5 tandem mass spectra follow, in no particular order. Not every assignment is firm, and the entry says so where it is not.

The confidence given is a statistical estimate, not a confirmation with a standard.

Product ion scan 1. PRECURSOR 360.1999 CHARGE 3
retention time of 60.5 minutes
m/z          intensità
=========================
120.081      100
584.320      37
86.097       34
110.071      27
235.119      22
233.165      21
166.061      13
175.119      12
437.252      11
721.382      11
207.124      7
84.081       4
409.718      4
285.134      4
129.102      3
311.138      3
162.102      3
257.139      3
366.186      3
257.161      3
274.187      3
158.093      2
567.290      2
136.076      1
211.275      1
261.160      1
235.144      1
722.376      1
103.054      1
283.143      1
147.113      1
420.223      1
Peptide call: FLPHFYVR
Conf.: almost certain
Share of listed intensity explained: 91%
From protein: Acetyl-coA carboxylase (BN1205_071180, V4YZX5)
Location: 2247-2254
Labelled peaks:
- 86.097: Imm-L/I
- 110.071: Imm-H
- 120.081: Imm-F
- 136.076: Imm-Y
- 158.093: y1-17
- 175.119: y1
- 207.124: int(PH-28)
- 233.165: a2
- 235.119: int(PH)
- 257.139: int(HF-28)
- 257.161: y2-17
- 261.160: b2
- 274.187: y2
- 283.143: int(FY-28)
- 285.134: int(HF)
- 311.138: int(FY)
- 409.718: y6^2+
- 420.223: y3-17
- 437.252: y3
- 567.290: y4-17
- 584.320: y4
- 721.382: y5

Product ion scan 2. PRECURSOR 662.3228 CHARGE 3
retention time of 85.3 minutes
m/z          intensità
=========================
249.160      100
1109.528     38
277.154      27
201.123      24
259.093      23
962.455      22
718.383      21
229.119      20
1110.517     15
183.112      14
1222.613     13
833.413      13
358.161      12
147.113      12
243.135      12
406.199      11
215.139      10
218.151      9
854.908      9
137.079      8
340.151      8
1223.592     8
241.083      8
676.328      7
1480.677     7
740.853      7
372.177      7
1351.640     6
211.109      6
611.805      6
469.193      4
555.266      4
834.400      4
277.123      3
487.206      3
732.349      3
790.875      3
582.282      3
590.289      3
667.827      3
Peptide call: YLEVEELFEDSREGAAK
Conf.: almost certain
Share of listed intensity explained: 87%
From protein: Acetyl-coA carboxylase (BN1205_071180, V4YZX5)
Location: 1245-1261
Labelled peaks:
- 147.113: y1
- 201.123: y2-17
- 211.109: int(EV-18)
- 215.139: int(LE-28)
- 218.151: y2
- 229.119: int(EV)
- 241.083: int(EE-18)
- 243.135: int(LE)
- 249.160: a2
- 259.093: int(EE)
- 277.154: b2
- 340.151: int(EVE-18)
- 358.161: int(EVE)
- 372.177: int(EEL)
- 406.199: b3
- 487.206: int(EVEE)
- 555.266: y10^2+
- 611.805: y11^2+
- 667.827: y12-17^2+
- 676.328: y12^2+
- 718.383: y7
- 732.349: y13-17^2+
- 740.853: y13^2+
- 833.413: y8
- 854.908: y15^2+
- 962.455: y9
- 1109.528: y10
- 1222.613: y11
- 1351.640: y12
- 1480.677: y13

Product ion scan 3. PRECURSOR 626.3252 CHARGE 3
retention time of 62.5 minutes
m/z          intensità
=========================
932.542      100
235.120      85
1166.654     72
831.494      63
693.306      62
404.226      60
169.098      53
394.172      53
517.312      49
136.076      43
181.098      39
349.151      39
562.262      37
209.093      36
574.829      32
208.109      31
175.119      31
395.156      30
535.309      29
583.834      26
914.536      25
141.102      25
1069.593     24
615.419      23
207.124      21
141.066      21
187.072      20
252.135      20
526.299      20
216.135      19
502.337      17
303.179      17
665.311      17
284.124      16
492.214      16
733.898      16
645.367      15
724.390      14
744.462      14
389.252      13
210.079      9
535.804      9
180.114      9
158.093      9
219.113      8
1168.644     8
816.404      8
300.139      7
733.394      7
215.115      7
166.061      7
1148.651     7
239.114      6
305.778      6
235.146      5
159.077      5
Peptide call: QPADPAMPHTSEILLTR
Conf.: almost certain
Share of listed intensity explained: 71%
From protein: Acetyl-coA carboxylase (BN1205_071180, V4YZX5)
Location: 3025-3041
Labelled peaks:
- 141.102: int(PA-28)
- 158.093: y1-17
- 159.077: int(AD-28)
- 169.098: int(PA)
- 175.119: y1
- 187.072: int(AD)
- 207.124: int(PH-28)
- 208.109: b2-18
- 209.093: b2-17
- 235.120: int(PH)
- 239.114: int(HT)
- 284.124: int(PAD)
- 300.139: int(PAM)
- 389.252: y3
- 394.172: b4-18
- 395.156: b4-17
- 492.214: b5-17
- 502.337: y4
- 526.299: y9-18^2+
- 535.309: y9^2+
- 562.262: b6-18
- 574.829: y10-18^2+
- 583.834: y10^2+
- 615.419: y5
- 693.306: b7-18
- 724.390: y13-18^2+
- 733.394: y13^2+
- 744.462: y6
- 831.494: y7
- 914.536: y8-18
- 932.542: y8
- 1069.593: y9
- 1148.651: y10-18
- 1166.654: y10
Probably co-isolated: SKAEAESLYQSKYEELQITAGR/4 at m/z 626.07, with b2 216.135, y3 303.179, y4 404.226, y5 517.312, y6 645.367

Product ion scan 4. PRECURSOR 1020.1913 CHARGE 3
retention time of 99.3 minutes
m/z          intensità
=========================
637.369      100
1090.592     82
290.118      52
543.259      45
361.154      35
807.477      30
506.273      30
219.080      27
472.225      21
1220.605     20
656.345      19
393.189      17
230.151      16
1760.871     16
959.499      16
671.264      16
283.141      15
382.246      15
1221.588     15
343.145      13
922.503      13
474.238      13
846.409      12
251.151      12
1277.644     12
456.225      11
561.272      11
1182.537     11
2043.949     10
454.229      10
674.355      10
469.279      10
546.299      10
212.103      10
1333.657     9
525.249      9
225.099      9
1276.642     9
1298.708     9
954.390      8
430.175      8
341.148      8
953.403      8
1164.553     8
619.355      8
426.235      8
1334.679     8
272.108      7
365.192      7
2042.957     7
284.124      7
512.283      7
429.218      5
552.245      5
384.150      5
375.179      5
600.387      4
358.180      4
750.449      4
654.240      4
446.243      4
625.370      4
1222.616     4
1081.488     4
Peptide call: SMAALSLITKPNAPGDNTGEPADGLPASHLI
Conf.: about even
Competing matches: SMAALSLITKPNAPGDNTGEPADGLPASHLL [about even]
Labelled peaks under the best match:
- 212.103: int(PN)
- 219.080: b2
- 225.099: int(SH)
- 230.151: int(TK)
- 251.151: int(HL)
- 272.108: b3-18
- 283.141: int(PNA)
- 284.124: int(GEP)
- 290.118: b3
- 341.148: int(APGD)
- 343.145: b4-18
- 361.154: b4
- 382.246: y3
- 384.150: int(PGDN)
- 393.189: int(PASH)
- 446.243: a5
- 454.229: int(PADGL)
- 456.225: b5-18
- 469.279: y4
- 474.238: b5
- 506.273: int(PASHL)
- 543.259: b6-18
- 552.245: int(PNAPGD)
- 561.272: b6
- 619.355: y6-18
- 637.369: y6
- 656.345: b7-18
- 674.355: b7
- 750.449: y7
- 807.477: y8
- 922.503: y9
- 1090.592: y11
- 1298.708: b13

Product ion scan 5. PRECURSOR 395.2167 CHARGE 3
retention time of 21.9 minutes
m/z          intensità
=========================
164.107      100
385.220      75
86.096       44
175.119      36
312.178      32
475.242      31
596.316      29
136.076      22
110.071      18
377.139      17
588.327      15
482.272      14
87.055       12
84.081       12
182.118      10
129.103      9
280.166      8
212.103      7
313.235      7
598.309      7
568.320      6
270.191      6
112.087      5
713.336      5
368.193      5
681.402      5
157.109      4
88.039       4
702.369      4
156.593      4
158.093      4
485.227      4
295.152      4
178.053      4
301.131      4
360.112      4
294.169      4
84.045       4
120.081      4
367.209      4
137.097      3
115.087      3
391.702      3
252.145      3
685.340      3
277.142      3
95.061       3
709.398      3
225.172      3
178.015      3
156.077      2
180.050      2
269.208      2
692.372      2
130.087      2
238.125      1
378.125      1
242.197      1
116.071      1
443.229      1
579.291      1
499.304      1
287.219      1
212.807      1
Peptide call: RLDPNLYHR
Conf.: almost certain
Share of listed intensity explained: 64%
From protein: Acetyl-coA carboxylase (BN1205_071180, V4YZX5)
Location: 3342-3350
Labelled peaks:
- 86.096: Imm-L/I
- 87.055: Imm-N
- 88.039: Imm-D
- 110.071: Imm-H
- 112.087: Imm-R-17
- 136.076: Imm-Y
- 156.593: y2^2+
- 157.109: y1-18
- 158.093: y1-17
- 175.119: y1
- 212.103: int(PN)
- 238.125: y3^2+
- 242.197: a2
- 270.191: b2
- 294.169: y2-18
- 295.152: y2-17
- 301.131: int(YH)
- 312.178: y2
- 367.209: b3-18
- 368.193: b3-17
- 385.220: b3
- 391.702: y6-17^2+
- 475.242: y3
- 482.272: b4
- 568.320: a5
- 579.291: b5-17
- 588.327: y4
- 596.316: b5
- 681.402: a6
- 685.340: y5-17
- 692.372: b6-17
- 702.369: y5
- 709.398: b6

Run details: Organism(s): Toxoplasma gondii RH. Sample conditions: strain: RH; material: tachyzoites (purified from human foreskin fibroblasts); treatment: biotin 160 µM; time: 18 h; medium: D10 medium on human foreskin fibroblasts; extract: streptavidin pull-down of biotinylated proteins, on-bead trypsin digest. Cleaved with trypsin. Measured on Q Exactive.